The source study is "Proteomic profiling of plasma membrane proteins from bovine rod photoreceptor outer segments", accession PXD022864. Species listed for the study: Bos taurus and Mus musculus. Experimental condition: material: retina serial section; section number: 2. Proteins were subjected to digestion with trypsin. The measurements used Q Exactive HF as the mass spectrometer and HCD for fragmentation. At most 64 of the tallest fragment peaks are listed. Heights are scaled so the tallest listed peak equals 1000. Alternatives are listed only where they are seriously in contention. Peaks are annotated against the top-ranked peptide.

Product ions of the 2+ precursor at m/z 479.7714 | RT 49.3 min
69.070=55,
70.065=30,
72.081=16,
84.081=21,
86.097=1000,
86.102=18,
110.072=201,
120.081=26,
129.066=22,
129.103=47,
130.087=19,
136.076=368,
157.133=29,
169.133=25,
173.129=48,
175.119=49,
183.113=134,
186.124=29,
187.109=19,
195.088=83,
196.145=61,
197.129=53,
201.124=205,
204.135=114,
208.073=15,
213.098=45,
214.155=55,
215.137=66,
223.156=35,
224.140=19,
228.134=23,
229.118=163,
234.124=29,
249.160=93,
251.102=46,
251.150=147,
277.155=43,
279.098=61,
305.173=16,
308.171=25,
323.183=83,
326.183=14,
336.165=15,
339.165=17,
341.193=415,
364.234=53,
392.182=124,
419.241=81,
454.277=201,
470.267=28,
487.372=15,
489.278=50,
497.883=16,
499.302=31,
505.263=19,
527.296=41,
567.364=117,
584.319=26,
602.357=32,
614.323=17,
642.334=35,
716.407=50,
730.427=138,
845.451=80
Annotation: 84.081 imm K-NH3, 86.097 imm L/I, 110.072 imm H, 129.103 y1-H2O, 130.087 y1-NH3, 136.076 imm Y, 186.124 y2-H2O, 187.109 y2-NH3, 195.088 internal HG, 201.124 a2, 204.135 y2, 223.156 internal LH-CO, 229.118 b2, 249.160 internal YI-CO, 251.102 internal DY-CO, 251.150 internal LH, 277.155 internal YI, 279.098 internal DY, 308.171 internal LHG, 323.183 y3-H2O, 341.193 y3, 364.234 internal ILH, 392.182 b3, 454.277 y4, 505.263 b4, 527.296 internal YILH, 567.364 y5, 730.427 y6, 845.451 y7
Proposed peptide: IDYILHGK
How sure: 99%
Alternative assignments: none in contention
Modifications: none; Calculated monoisotopic mass: 957.5284 Da; Share of listed intensity explained: 76%; Cleavages seen: 6 of 7; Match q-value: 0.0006; Measured neutral mass: 957.528 Da; Stretches of unproven order: G7-K8